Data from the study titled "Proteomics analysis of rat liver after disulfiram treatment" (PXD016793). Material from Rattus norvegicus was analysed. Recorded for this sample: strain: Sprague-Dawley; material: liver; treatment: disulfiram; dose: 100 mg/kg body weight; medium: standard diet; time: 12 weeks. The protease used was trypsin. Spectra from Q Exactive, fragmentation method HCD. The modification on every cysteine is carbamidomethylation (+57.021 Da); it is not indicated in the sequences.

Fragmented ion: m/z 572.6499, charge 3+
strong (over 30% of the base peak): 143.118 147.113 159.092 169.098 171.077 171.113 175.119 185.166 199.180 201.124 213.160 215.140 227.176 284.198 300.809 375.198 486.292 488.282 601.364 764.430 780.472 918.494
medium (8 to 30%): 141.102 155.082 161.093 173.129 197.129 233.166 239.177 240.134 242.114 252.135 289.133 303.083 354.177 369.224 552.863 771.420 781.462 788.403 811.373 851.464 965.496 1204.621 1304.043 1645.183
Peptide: GLLVEPAANSYLLAER
Assignment confidence: 99%
Monoisotopic mass: 1714.9254 Da
Error: +1.4 ppm
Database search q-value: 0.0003
Measured neutral mass: 1714.928 Da
Annotation:
- a2, 143.118
- b2, 171.113
- y1, 175.119
- internal-PAA, 240.134
- b3, 284.198
- internal-PAAN, 354.177
- y3, 375.198
- y4, 488.282
- y5, 601.364
- y6, 764.430
- y7, 851.464
- y8, 965.496
- y11, 1204.621